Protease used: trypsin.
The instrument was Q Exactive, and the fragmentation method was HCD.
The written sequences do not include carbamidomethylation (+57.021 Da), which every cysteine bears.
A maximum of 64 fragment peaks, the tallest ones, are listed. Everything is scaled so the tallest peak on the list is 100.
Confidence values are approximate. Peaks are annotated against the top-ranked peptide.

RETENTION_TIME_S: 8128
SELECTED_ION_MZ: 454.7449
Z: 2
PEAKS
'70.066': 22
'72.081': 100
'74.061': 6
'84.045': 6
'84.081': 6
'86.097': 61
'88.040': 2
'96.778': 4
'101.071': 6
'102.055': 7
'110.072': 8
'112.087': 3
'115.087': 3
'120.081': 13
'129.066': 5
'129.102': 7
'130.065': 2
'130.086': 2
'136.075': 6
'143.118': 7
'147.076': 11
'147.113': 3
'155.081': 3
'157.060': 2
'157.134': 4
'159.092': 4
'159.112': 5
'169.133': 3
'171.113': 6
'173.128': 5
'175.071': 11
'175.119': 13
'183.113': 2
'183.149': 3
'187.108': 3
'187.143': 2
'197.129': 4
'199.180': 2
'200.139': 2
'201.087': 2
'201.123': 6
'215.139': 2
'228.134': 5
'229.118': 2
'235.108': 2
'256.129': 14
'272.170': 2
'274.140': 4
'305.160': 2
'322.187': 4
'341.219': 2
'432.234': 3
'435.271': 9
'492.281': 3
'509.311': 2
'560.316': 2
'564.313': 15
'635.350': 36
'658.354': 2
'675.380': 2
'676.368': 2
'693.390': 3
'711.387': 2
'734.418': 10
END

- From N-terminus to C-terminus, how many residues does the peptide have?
  It has 8 residues.

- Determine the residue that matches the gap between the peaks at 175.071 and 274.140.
  Delta = 99.069; match: valine (V) (residue mass 99.068).

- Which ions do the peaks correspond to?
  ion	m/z
y(1)+	175.119
y(2)+	322.187
y(3)+	435.271
y(4)+	564.313
y(5)+	635.350
y(6)+	734.418
b(2)+	175.071
b(3)+	274.140
y(2)-NH3+	305.160
b(2)-H2O+	157.060
b(3)-H2O+	256.129
a(2)+	147.076
int(VA-CO)	143.118
int(SV-CO)	159.112
int(VA)	171.113
int(SV)	187.108
int(AE)	201.087
imm(V)	72.081
imm(E-H2O)	84.045
imm(L/I)	86.097
imm(E)	102.055
imm(R-NH3)	112.087
imm(F)	120.081

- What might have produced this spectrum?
  SSVAELFR
Confidence: secure

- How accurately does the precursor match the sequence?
  The calculated m/z comes out at 454.7454, for an error of -1.2 ppm.